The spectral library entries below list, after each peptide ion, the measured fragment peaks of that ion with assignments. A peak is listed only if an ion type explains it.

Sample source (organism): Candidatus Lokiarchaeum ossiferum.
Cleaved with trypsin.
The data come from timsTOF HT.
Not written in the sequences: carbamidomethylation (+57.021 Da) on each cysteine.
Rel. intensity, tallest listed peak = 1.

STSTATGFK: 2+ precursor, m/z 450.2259
258.112  0.03 = b3-H2O
312.669  0.02 = y6²⁺
347.179  0.03 = y7-H2O²⁺
351.201  0.04 = y3
361.168  0.02 = internal-TSTA
397.710  0.03 = y8-H2O²⁺
441.220  0.04 = precursor-H2O²⁺
452.248  0.15 = y4
505.274  0.02 = y5-H2O
523.287  0.23 = y5
606.326  0.02 = y6-H2O
624.333  0.28 = y6
711.367  1.00 = y7
812.408  0.04 = y8
ID confidence: 99%